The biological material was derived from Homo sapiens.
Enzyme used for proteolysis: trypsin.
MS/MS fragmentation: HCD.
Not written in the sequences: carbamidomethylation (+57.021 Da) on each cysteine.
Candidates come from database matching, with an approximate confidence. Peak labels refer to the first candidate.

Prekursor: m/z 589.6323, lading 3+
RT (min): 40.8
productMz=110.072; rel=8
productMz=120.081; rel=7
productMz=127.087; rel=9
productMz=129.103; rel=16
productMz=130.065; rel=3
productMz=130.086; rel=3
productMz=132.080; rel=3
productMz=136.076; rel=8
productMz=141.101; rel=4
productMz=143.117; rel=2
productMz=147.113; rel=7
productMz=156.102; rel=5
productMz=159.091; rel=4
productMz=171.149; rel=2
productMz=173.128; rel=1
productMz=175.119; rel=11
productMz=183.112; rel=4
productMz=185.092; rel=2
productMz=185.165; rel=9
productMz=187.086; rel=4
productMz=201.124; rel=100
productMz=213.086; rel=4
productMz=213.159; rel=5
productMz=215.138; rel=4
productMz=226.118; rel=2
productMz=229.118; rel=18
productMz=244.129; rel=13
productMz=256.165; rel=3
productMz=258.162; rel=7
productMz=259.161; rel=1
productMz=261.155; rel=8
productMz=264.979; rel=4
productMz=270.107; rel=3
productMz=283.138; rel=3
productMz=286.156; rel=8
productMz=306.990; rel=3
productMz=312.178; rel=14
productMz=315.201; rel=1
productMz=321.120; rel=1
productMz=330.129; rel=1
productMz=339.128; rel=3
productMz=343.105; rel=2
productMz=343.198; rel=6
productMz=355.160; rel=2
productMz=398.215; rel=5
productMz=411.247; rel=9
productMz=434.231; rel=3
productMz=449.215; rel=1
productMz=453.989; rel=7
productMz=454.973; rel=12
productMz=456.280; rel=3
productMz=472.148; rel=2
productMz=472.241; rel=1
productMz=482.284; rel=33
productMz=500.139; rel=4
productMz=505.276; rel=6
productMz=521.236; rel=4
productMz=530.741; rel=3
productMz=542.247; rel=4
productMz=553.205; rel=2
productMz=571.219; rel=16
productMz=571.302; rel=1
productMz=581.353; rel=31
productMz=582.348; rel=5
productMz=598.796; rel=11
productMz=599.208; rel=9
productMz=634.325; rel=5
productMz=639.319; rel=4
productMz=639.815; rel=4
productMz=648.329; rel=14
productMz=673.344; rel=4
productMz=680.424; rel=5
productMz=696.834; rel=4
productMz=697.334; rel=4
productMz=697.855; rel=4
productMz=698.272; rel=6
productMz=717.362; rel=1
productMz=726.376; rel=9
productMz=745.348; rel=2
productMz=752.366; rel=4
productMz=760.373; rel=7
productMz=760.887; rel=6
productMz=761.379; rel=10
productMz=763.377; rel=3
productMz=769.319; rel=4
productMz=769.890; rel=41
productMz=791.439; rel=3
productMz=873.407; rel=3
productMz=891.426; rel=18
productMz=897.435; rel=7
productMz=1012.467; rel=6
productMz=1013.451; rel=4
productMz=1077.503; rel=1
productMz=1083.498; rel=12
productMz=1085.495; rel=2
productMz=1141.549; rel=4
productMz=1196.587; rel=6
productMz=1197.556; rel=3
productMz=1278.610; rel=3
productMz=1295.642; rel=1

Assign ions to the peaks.
immonium H = 110.072; immonium F = 120.081; y1-H2O = 129.103; y1-NH3 = 130.086; y1 = 147.113; internal VL-CO = 185.165; a2 = 201.124; internal VL = 213.159; b2 = 229.118; y2-NH3 = 244.129; internal GVV = 256.165; y2 = 261.155; internal SGVV = 343.198; b4-H2O = 355.160; y3 = 398.215; y8(2+) = 449.215; b5 = 472.241; y10(2+) = 542.247; b6 = 571.302; y11(2+) = 598.796; y12-H2O(2+) = 639.319; y12-NH3(2+) = 639.815; y12(2+) = 648.329; y6 = 673.344; y13(2+) = 697.855; y14-H2O(2+) = 717.362; y14(2+) = 726.376; b15-NH3(2+) = 745.348; y7 = 760.373; y15-H2O(2+) = 760.887; y15-NH3(2+) = 761.379; y15(2+) = 769.890; y8 = 897.435; y9 = 1012.467; y10 = 1083.498; y11 = 1196.587; y12-NH3 = 1278.610; y12 = 1295.642

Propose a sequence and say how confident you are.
{"N[+0.9840]ISGVVLADHSGAFHNK": "secure"}

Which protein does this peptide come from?
Nicastrin (NCSTN, Q92542), residues 435 to 451.